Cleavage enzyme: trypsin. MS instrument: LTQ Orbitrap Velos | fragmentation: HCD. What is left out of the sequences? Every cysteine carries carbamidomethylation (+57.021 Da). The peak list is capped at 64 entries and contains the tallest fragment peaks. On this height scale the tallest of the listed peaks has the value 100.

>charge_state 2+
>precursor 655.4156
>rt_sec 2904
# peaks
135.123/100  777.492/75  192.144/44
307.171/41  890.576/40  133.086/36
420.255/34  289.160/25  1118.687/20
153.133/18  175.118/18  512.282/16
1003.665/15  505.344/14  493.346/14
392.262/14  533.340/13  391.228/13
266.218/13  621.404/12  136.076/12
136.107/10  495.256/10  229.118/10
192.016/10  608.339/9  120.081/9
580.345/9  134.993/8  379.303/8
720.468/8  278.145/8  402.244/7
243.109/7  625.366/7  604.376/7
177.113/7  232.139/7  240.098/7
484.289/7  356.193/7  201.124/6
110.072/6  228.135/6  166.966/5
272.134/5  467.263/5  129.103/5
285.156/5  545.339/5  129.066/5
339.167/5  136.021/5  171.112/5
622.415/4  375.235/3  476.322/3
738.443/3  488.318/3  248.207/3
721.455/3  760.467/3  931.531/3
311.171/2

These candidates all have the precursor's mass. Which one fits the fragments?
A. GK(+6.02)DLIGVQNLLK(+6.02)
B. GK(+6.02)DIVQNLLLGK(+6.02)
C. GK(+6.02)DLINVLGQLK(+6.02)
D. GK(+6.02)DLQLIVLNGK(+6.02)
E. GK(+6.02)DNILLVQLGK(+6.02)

Candidate A. Matches among the b and y ions: 15 for A, 7 for B, 10 for C, 7 for D and 6 for E.

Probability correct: 99%
Ions assigned:
ion	m/z
y1-H2O	135.123
y7	777.492
b2	192.144
b3	307.171
y8	890.576
b4	420.255
b3-H2O	289.160
y10	1118.687
y1	153.133
b2-NH3	175.118
y9	1003.665
a5	505.344
y4	493.346
a4	392.262
b5	533.340
y2	266.218
y5	621.404
y1-NH3	136.107
DL internal	229.118
y3	379.303
y6	720.468
b4-H2O	402.244
QN internal	243.109
y5-NH3	604.376
QNL internal	356.193
DL-CO internal	201.124
VQ internal	228.135
GVQ internal	285.156
IG internal	171.112
y4-NH3	476.322
y2-H2O	248.207
y7-NH3	760.467
b9	931.531